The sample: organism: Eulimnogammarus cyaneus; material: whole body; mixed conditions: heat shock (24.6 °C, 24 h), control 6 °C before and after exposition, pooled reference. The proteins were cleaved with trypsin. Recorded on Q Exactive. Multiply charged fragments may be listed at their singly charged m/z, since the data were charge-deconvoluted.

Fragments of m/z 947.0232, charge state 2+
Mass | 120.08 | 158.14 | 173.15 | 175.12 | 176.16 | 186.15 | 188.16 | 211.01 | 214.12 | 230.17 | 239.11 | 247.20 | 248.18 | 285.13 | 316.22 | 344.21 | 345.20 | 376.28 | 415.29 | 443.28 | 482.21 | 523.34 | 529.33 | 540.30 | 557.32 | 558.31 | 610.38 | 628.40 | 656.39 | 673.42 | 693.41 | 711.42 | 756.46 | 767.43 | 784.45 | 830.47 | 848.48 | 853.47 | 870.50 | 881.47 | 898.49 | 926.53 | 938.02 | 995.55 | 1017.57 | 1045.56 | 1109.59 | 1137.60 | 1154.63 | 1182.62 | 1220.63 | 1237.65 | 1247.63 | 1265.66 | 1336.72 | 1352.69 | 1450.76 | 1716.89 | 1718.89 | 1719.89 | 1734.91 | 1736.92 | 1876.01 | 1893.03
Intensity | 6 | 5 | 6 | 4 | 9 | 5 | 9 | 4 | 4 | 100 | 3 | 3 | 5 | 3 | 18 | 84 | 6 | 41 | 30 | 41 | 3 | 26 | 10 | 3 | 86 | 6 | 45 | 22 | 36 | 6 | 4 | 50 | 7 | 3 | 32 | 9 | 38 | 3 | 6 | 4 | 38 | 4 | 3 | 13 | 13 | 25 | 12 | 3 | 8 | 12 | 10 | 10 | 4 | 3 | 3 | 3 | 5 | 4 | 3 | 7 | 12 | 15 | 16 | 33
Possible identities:
1. [TMT6plex]-NVNVQNFHTSFK[TMT6plex] | 0.99
Modifications: a TMT 6/10/11-plex tag on the N-terminus and a TMT 6/10/11-plex tag on K12 | Elemental formula: C80[13C]8H135N21[15N]2O23 | Theoretical neutral mass: 1892.0310 Da | Precursor error: +0.4 ppm | Matched intensity: 86% | Bond coverage: 11 of 11 | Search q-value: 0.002 | Precursor neutral mass: 1892.032 Da | Order not fixed by the main ion series: none
Fragment ions: 230.17 intact tag | 557.32 b3 | 344.21 b1 | 711.42 y4 | 610.38 y3 | 376.28 y1 | 443.28 b2 | 898.49 b6 | 848.48 y5 | 656.39 b4 | 1893.03 precursor | 784.45 b5 | 415.29 a2 | 523.34 y2 | 1045.56 b7 | 628.40 a4 | 316.22 a1 | 995.55 y6 | 1017.57 a7 | 1109.59 y7 | 1182.62 b8 | 1237.65 y8 | 1220.63 y8-NH3 | 529.33 a3 | 830.47 y5-H2O | 1154.63 a8 | 756.46 a5 | 120.08 imm(F) | 870.50 a6 | 1450.76 y10 | 881.47 b6-NH3 | 693.41 y4-H2O | 214.12 int. VN | 540.30 b3-NH3 | 767.43 b5-NH3 | 938.02 precursor-H2O++ | 1352.69 b10-H2O | 239.11 int. HT | 1265.66 b9-H2O | 285.13 int. FH | 1336.72 y9